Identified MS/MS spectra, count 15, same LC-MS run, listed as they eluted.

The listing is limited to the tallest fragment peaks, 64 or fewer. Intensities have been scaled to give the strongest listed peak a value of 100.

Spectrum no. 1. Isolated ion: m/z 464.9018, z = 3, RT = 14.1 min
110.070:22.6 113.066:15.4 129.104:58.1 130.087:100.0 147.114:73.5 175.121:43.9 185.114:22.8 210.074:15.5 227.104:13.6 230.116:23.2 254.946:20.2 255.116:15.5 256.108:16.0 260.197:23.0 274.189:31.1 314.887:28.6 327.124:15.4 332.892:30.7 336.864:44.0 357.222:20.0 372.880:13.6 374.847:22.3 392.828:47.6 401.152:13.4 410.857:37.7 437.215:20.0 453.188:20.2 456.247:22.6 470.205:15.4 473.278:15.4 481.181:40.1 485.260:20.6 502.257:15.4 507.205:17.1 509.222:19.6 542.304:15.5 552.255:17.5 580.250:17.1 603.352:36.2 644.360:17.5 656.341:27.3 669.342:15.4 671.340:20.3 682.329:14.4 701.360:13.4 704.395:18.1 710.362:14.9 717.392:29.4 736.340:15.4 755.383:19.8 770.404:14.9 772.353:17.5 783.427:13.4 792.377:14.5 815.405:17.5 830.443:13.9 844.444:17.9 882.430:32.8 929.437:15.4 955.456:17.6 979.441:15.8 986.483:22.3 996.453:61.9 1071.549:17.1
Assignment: M(ox)GNDRVTTQNLK [highly likely, 90%]
Measured neutral mass: 1391.684 Da
Fragment ions: y1-H2O at 129.10, y1-NH3 at 130.09, y1 at 147.11, y2 at 260.20, y5 at 603.35, y6 at 704.40, b7-H2O at 772.35, b9-CH4SO at 955.46

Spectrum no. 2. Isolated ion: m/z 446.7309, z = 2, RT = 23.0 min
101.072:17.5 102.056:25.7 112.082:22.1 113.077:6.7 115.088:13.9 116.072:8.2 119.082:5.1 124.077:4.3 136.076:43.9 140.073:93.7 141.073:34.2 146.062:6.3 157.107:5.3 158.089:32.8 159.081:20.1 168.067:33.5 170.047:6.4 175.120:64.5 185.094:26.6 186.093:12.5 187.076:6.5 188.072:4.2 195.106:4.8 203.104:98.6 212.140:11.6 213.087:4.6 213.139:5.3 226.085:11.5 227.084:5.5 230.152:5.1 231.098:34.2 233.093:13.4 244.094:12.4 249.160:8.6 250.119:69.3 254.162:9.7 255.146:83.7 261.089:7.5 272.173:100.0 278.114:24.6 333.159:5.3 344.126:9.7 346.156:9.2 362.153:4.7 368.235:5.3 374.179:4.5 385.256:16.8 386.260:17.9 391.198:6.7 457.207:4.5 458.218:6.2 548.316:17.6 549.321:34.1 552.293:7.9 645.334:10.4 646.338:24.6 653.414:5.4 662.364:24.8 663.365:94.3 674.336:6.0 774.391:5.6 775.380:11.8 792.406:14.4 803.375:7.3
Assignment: TENYIPR [almost certain, 99%]
Measured neutral mass: 891.447 Da
Fragment ions: imm(E) at 102.06, imm(Y) at 136.08, y1-H2O at 157.11, y1-NH3 at 158.09, y1 at 175.12, a2 at 203.10, b2-H2O at 213.09, b2 at 231.10, y2-H2O at 254.16, y2-NH3 at 255.15, y2 at 272.17, y3-NH3 at 368.24, y3 at 385.26, int. NYI at 391.20, y4 at 548.32, y5-NH3 at 645.33, y5 at 662.36, y6-NH3 at 774.39

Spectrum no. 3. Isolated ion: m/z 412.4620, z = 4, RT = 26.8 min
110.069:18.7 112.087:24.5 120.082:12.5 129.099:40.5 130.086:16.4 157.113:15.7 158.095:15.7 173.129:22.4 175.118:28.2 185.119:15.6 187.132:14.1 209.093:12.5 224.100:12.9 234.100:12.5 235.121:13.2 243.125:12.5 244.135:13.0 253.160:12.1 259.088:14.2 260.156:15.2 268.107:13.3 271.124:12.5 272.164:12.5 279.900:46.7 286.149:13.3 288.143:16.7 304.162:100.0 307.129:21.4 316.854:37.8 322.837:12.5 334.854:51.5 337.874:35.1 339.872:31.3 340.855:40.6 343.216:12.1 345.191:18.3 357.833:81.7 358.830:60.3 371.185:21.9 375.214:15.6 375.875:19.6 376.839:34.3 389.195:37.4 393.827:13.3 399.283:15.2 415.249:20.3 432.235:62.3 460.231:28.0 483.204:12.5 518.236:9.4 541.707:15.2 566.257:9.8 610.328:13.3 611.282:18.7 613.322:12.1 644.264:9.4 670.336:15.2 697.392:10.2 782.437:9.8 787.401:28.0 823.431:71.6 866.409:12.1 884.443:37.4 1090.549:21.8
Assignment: RMTAPSSLREVDER [highly likely, 90%]
Measured neutral mass: 1645.819 Da
Fragment ions: imm(R-NH3) at 112.09, y1-NH3 at 158.10, y1 at 175.12, a2 at 260.16, b2-NH3 at 271.12, y2-H2O at 286.15, b2 at 288.14, y2 at 304.16, b3-H2O at 371.19, b3 at 389.20, a4 at 432.24, b4 at 460.23, y9 at 1090.55

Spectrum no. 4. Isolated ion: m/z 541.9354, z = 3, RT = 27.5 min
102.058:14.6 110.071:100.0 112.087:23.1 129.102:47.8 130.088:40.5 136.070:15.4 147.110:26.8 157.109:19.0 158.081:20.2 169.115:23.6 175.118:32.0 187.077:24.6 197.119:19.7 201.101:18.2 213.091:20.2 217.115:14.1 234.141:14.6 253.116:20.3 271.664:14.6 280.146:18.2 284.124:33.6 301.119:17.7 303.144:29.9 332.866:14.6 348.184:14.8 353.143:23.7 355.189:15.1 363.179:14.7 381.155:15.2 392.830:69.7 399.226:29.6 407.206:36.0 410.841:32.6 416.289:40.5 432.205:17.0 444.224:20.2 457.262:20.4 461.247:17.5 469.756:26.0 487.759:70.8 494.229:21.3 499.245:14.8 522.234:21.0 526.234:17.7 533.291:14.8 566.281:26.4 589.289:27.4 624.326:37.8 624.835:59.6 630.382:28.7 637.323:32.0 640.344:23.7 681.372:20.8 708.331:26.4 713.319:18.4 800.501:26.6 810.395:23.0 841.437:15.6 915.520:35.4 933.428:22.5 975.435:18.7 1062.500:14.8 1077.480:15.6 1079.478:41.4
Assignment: ALHDAGIHTSVDTMR [highly likely, 90%]
Measured neutral mass: 1622.784 Da
Fragment ions: imm(H) at 110.07, imm(R-NH3) at 112.09, y1-H2O at 157.11, y1 at 175.12, y3 at 407.21, y4 at 522.23, y6 at 708.33

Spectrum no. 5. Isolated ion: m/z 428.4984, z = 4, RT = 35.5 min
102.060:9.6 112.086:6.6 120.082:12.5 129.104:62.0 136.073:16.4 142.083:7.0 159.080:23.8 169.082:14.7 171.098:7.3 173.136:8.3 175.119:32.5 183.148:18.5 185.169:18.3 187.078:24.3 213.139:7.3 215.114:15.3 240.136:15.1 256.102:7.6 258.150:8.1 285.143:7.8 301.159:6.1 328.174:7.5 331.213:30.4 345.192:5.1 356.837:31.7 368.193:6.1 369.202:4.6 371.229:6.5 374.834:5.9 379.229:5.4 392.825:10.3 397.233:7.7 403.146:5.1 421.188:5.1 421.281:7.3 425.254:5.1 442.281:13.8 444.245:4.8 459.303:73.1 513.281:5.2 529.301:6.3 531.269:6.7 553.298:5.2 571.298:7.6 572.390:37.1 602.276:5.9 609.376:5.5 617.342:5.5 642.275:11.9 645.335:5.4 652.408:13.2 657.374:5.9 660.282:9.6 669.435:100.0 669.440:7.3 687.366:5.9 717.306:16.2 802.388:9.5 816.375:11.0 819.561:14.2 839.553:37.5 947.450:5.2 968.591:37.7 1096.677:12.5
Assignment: IVDASEKEGIPIKGVR [almost certain, 99%]
Measured neutral mass: 1709.964 Da
Fragment ions: imm(R-NH3) at 112.09, y1 at 175.12, y3 at 331.21, int. DASE at 403.15, y4-NH3 at 442.28, y4 at 459.30, y5 at 572.39, y6-NH3 at 652.41, y6 at 669.44, y8 at 839.55, y9 at 968.59, y10 at 1096.68

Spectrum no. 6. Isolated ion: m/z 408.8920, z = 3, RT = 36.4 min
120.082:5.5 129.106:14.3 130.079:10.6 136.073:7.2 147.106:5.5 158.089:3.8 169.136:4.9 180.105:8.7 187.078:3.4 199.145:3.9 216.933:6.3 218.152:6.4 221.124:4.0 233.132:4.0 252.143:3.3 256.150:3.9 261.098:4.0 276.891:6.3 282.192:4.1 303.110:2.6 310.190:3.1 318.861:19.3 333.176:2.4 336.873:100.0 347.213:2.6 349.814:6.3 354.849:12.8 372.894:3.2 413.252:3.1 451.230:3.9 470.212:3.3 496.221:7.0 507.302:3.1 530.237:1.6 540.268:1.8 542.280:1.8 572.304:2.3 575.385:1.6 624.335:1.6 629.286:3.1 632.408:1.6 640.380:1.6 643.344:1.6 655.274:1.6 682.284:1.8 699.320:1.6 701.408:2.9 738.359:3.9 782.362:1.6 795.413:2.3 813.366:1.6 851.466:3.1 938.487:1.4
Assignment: IM(ox)LLNKYDAK [highly likely, 90%]
Measured neutral mass: 1223.654 Da
Fragment ions: imm(Y) at 136.07, y3-H2O²⁺ at 158.09, y2 at 218.15, a2 at 233.13, y3 at 333.18, y5 at 624.34, y7 at 851.47

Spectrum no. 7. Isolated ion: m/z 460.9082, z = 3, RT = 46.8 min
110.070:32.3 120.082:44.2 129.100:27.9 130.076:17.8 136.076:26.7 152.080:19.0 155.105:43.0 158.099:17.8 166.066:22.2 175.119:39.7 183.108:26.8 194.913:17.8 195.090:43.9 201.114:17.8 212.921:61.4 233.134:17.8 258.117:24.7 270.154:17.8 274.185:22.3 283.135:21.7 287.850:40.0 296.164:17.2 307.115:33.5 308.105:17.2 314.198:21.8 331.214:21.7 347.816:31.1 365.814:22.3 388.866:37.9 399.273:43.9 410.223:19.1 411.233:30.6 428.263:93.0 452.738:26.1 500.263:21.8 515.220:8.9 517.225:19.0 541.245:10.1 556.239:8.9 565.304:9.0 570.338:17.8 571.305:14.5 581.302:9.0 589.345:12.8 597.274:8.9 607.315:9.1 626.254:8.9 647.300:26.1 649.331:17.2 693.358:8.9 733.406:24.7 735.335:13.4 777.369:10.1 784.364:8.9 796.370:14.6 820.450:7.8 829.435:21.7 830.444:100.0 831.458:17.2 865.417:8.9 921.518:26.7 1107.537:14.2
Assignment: NIWHPYAAPGVR [almost certain, 99%]
Measured neutral mass: 1379.703 Da
Fragment ions: imm(H) at 110.07, imm(Y) at 136.08, y1 at 175.12, y2 at 274.19, y3 at 331.21, y4-NH3 at 411.23, y4 at 428.26, y6 at 570.34, y7 at 733.41, y8 at 830.44, b10 at 1107.54

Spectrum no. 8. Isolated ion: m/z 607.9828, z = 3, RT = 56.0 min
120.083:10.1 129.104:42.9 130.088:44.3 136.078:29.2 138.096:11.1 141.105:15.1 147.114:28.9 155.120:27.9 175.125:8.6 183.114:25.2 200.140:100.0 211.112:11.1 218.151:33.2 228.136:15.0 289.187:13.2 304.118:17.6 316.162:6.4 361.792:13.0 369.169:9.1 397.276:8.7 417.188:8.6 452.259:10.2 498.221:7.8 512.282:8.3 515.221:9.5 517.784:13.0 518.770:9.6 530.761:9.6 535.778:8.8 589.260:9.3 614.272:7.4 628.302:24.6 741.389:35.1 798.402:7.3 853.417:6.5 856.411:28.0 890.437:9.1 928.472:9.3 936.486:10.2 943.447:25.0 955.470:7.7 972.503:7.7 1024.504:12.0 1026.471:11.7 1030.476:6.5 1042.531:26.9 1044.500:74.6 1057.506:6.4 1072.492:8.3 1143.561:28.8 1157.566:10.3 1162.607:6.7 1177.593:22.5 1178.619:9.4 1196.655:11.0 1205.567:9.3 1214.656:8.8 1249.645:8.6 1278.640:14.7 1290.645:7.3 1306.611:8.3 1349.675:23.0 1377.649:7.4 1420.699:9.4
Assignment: NLTSDIIERNDVYAAK [highly likely, 90%]
Measured neutral mass: 1820.927 Da
Fragment ions: y1-H2O at 129.10, y1-NH3 at 130.09, imm(Y) at 136.08, y1 at 147.11, a2 at 200.14, b2-NH3 at 211.11, y2 at 218.15, b2 at 228.14, y3 at 289.19, int. TSD at 304.12, y4 at 452.26, int. ERND at 515.22, y8 at 936.49, y10 at 1178.62

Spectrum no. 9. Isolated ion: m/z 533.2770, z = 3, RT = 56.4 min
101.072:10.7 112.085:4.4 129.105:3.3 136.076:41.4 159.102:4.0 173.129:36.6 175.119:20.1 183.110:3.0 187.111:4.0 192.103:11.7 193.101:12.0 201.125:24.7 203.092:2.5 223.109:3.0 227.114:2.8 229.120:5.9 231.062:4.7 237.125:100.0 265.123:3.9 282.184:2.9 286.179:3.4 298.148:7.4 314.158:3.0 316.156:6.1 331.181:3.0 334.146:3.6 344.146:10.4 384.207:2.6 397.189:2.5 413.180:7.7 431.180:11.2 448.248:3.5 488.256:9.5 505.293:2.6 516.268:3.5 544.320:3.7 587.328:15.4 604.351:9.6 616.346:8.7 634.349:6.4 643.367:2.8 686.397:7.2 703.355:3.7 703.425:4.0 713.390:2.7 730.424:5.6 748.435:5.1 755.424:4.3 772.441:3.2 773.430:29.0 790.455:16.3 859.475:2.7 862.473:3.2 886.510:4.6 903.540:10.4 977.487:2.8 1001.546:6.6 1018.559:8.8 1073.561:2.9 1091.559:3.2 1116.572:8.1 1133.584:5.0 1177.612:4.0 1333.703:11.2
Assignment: TYSLDDISVVSSRR [almost certain, 99%]
Measured neutral mass: 1596.809 Da
Fragment ions: imm(Y) at 136.08, int. SL-CO at 173.13, y1 at 175.12, int. SL at 201.13, int. LD at 229.12, int. DD at 231.06, a2 at 237.13, b2 at 265.12, int. SVV at 286.18, b3-H2O at 334.15, int. LDD at 344.15, int. SLDD at 431.18, y4-NH3 at 488.26, y4 at 505.29, y5-NH3 at 587.33, y5 at 604.35, y6-NH3 at 686.40, b13-H2O²⁺ at 703.36, y6 at 703.43, y7-H2O at 772.44, y7-NH3 at 773.43, y7 at 790.46, y8-NH3 at 886.51, y8 at 903.54, y9-NH3 at 1001.55, y9 at 1018.56, y10-NH3 at 1116.57, y10 at 1133.58, y12 at 1333.70

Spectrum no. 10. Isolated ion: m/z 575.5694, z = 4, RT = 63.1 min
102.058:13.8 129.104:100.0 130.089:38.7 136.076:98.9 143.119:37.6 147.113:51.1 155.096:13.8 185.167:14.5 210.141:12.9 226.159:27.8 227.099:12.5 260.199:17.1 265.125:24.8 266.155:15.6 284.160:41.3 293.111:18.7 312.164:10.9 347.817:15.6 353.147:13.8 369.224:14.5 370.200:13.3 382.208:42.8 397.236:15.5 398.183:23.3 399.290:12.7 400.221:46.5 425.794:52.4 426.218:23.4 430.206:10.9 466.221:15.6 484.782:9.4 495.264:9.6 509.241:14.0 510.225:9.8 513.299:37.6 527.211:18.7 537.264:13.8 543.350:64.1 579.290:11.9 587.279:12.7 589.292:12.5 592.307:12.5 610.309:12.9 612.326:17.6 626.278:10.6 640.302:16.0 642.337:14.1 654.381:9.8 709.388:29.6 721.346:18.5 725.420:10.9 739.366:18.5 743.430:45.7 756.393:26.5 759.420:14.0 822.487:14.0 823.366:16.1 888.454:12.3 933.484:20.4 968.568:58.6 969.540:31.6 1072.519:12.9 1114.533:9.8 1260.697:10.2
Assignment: DGKVIENIGIYEPKAEPSVIK [almost certain, 99%]
Measured neutral mass: 2298.248 Da
Fragment ions: y1-H2O at 129.10, y1-NH3 at 130.09, imm(Y) at 136.08, y1 at 147.11, y2 at 260.20, int. PSV at 284.16, b4-H2O at 382.21, b4 at 400.22, b5 at 513.30, y5 at 543.35, b6 at 642.34, y6-H2O at 654.38, y7-H2O at 725.42, b7-NH3 at 739.37, y7 at 743.43, b7 at 756.39, y9 at 968.57, y11 at 1260.70

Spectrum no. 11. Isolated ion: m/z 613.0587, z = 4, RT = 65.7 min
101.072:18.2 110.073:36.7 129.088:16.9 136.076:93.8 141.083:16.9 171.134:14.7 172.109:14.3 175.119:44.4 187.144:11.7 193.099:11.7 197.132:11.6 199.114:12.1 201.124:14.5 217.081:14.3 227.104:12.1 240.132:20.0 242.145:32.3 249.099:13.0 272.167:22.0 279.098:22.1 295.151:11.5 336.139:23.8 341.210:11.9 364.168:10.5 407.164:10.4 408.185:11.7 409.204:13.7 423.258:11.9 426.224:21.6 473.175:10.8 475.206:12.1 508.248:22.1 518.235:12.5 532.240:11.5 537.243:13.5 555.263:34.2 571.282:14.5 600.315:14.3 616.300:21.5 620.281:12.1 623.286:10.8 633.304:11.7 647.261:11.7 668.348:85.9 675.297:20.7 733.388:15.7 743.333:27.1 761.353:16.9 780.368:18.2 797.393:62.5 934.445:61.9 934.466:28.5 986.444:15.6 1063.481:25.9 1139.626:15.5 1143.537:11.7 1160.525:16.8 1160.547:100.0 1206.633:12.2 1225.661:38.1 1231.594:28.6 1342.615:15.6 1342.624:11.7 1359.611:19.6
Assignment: AGYDTIGTVVIQAPEHEIENHR [highly likely, 90%]
Measured neutral mass: 2448.206 Da
Fragment ions: a2 at 101.07, imm(H) at 110.07, imm(Y) at 136.08, y1 at 175.12, int. TV at 201.12, int. DT at 217.08, int. PE at 227.10, int. YD at 279.10, y2-NH3 at 295.15, b4 at 407.16, y3 at 426.22, y8²⁺ at 532.24, y4-H2O at 537.24, y4 at 555.26, y10²⁺ at 616.30, y5 at 668.35, b8-H2O at 761.35, y6-NH3 at 780.37, y6 at 797.39, y7 at 934.45, y8 at 1063.48, y9-NH3 at 1143.54, y9 at 1160.55, y10 at 1231.59, y11-NH3 at 1342.62

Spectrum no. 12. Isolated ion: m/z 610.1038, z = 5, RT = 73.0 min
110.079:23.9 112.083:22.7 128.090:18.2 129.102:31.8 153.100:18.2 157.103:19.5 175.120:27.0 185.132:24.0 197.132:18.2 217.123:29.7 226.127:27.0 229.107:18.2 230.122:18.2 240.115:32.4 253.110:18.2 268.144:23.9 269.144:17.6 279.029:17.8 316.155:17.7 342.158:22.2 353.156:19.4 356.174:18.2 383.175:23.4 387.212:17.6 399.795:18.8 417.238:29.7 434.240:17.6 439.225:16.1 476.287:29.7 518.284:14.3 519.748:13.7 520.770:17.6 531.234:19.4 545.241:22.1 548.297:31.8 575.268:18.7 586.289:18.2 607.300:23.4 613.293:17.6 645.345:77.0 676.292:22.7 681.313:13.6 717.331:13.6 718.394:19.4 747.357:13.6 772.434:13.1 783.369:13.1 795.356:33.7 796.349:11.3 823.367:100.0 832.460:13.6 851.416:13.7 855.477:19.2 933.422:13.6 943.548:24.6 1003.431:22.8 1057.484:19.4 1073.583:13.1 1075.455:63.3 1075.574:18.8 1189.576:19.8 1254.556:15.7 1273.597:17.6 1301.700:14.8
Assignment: QRMEMFHDLLIEQGKPSPYTPMLER [highly likely, 90%]
Measured neutral mass: 3045.483 Da
Fragment ions: y1 at 175.12, b2-NH3 at 268.14, y3 at 417.24, b4 at 545.24, y5 at 645.35, b5 at 676.29, b6 at 823.37, b8 at 1075.46

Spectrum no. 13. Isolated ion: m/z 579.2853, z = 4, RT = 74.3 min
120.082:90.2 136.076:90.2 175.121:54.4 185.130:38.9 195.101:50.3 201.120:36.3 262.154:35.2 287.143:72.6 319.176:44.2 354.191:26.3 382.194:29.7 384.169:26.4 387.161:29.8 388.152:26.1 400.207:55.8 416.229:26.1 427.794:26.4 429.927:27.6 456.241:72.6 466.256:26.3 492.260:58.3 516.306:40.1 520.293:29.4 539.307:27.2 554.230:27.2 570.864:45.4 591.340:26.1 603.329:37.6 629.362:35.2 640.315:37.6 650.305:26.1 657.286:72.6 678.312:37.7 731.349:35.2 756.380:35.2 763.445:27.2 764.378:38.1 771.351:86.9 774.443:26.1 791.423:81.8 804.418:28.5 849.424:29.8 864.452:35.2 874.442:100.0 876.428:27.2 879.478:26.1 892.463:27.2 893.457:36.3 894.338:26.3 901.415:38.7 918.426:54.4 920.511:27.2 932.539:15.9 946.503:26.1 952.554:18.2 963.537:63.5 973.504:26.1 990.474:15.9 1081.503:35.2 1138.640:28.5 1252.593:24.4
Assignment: TSFREGLTVLEYFNNSHGSR [highly likely, 90%]
Measured neutral mass: 2313.112 Da
Fragment ions: imm(F) at 120.08, imm(Y) at 136.08, y1 at 175.12, y2 at 262.15, y3 at 319.18, y4 at 456.24, b4 at 492.26, int. EYFN at 554.23, y7 at 771.35, b7 at 791.42, b8-H2O at 874.44, b8 at 892.46, y8 at 918.43, y9 at 1081.50

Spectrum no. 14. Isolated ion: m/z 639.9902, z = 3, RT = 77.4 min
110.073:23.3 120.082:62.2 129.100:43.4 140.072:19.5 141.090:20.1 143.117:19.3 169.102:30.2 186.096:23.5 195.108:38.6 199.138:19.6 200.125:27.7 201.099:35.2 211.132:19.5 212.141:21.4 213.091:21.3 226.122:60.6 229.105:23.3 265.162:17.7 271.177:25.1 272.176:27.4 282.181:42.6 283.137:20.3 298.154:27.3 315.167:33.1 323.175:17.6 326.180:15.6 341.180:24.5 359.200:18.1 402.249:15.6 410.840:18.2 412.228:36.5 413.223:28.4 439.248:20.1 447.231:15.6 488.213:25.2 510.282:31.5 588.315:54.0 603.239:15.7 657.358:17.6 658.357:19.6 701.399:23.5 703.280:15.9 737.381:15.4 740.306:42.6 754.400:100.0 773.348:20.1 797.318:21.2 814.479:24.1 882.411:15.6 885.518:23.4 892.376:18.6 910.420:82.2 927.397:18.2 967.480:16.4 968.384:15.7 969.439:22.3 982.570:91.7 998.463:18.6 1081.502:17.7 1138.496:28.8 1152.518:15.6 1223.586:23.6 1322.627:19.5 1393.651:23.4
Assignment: LGPQDFDHPMIAALPPQA [highly likely, 90%]
Measured neutral mass: 1916.949 Da
Fragment ions: imm(H) at 110.07, imm(F) at 120.08, a2 at 143.12, y3 at 315.17, b7 at 773.35, a8 at 882.41, b8 at 910.42, b10 at 1138.50, b12 at 1322.63, b13 at 1393.65
Likely co-fragmented peptide: AGGIPALLGELNR [z=2] - y3 at 402.25, y5 at 588.32, y6 at 701.40, y7 at 814.48, y8 at 885.52, y9 at 982.57

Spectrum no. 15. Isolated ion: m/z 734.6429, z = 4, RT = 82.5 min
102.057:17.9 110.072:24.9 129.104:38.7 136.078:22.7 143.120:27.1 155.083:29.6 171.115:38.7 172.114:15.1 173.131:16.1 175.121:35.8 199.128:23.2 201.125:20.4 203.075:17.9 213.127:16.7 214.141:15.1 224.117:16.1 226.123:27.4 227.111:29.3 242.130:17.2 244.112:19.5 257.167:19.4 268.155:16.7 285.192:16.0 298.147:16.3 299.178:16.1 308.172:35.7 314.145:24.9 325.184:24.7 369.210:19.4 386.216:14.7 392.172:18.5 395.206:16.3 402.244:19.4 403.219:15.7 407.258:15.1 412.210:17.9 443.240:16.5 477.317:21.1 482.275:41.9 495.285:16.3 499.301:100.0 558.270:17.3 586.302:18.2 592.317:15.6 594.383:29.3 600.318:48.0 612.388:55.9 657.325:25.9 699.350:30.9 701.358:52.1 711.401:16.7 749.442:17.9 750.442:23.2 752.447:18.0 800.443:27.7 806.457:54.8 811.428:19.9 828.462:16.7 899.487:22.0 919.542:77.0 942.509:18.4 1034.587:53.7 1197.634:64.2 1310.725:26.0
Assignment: LGSPGLKVVESNEDSLLYDIGHLPGAVR [highly likely, 90%]
Measured neutral mass: 2934.542 Da
Fragment ions: imm(H) at 110.07, imm(Y) at 136.08, a2 at 143.12, b2 at 171.12, y1 at 175.12, int. IGH at 308.17, y4 at 402.24, y5-NH3 at 482.28, y5 at 499.30, y6 at 612.39, y7 at 749.44, y8 at 806.46, y9 at 919.54, b18-H2O²⁺ at 942.51, y10 at 1034.59, y11 at 1197.63, y12 at 1310.73

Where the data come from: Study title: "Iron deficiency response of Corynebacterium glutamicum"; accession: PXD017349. The origin of the sample is Corynebacterium glutamicum ATCC 13032. The study examines how the soil bacterium Corynebacterium glutamicum adjusts its proteome to iron limitation during growth in glucose minimal medium. Wild-type cells were grown with regular (36 µM) or low (1 µM) iron in biological triplicates, with technical replicates, and harvested in late exponential phase. They were analysed by shotgun nanoLC-MS/MS and SWATH-MS quantification. Conditions of this sample: strain: ATCC 13032; genotype: wild type; material: cells; medium: glucose minimal medium; time: late exponential phase; treatment: regular iron; dose: 36 µM iron. Protease used: trypsin. Instrument | TripleTOF 6600.